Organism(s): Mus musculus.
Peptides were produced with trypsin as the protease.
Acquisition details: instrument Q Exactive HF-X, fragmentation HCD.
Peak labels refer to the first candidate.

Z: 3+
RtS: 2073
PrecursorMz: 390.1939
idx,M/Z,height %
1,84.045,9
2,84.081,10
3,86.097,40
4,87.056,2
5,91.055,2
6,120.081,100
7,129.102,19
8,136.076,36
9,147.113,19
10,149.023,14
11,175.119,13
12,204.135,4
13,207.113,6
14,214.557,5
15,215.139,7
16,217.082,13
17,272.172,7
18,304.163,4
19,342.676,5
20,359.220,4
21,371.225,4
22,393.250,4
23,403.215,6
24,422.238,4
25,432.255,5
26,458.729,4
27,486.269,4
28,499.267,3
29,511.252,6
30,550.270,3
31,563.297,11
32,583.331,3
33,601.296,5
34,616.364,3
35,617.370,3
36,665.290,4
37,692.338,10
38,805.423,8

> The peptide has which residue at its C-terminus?
Arginine, written R.

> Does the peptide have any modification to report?
None.

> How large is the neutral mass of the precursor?
With 1.00728 as the proton mass, (m/z − 1.00728) × 3 = 1167.560 Da.

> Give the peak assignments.
y1 at 175.119, y2 at 304.163, y3 at 432.255, y4 at 563.297, y5 at 692.338, y6 at 805.423, y6 2+ at 403.215, y8 2+ at 511.252, y7-H2O 2+ at 458.729, a2 at 207.113, int SE at 217.082, imm(E-H2O) at 84.045, imm(K-NH3) at 84.081, imm(L/I) at 86.097, imm(F) at 120.081

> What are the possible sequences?
  FSELEMKER (0.99)

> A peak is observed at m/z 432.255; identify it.
m/z 432.255 is assigned as y3, that is, the last 3 residues (KER), charge 1+.

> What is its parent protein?
BCL-6 corepressor (Bcor, Q8CGN4), residues 1028 to 1036.

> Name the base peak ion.
The ion imm(F) gives the peak at m/z 120.081; it corresponds to the immonium ion of phenylalanine.